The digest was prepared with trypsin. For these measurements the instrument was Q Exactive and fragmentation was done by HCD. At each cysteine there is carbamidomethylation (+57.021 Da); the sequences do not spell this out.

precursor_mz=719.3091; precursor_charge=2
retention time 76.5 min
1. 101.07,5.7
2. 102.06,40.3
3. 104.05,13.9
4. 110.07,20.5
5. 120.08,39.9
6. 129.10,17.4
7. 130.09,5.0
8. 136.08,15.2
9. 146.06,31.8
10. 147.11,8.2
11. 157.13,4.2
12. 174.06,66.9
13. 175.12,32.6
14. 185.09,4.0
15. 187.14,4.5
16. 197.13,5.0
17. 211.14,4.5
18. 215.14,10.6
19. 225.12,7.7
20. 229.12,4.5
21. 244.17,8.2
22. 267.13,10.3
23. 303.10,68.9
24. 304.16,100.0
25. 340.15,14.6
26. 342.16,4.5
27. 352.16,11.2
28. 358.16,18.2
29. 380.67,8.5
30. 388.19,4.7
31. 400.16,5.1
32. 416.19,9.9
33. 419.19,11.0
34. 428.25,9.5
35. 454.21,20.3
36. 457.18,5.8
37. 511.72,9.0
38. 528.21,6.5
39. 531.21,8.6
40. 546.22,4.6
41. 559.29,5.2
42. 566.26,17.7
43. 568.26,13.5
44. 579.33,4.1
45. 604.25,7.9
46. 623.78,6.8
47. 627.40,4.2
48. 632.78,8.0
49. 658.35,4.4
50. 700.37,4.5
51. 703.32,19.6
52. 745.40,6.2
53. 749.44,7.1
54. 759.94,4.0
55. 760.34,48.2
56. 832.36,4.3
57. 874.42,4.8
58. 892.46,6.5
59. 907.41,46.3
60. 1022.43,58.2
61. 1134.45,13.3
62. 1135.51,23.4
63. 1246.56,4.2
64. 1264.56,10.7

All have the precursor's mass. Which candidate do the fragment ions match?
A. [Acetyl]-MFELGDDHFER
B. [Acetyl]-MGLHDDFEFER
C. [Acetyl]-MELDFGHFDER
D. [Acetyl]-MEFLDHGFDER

[Acetyl]-MELDFGHFDER, labeled C. The counts of b and y ions that match are 8 for A, 6 for B, 21 for C and 13 for D.

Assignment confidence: high, 99%
Matched peaks:
102.06	E immonium
104.05	M immonium
110.07	H immonium
120.08	F immonium
146.06	a1
174.06	b1
175.12	y1
229.12	int. LD
303.10	b2
304.16	y2
340.15	int. ELD-H2O
342.16	int. FGH
352.16	y5^2
358.16	int. ELD
380.67	y6^2
388.19	a3
400.16	int. HFD
416.19	b3
419.19	y3
454.21	y7^2
457.18	int. DFGH
511.72	y8^2
531.21	b4
566.26	y4
568.26	y9^2
623.78	y10-H2O^2
632.78	y10^2
703.32	y5
760.34	y6
907.41	y7
1022.43	y8
1134.45	b9
1135.51	y9
1246.56	y10-H2O
1264.56	y10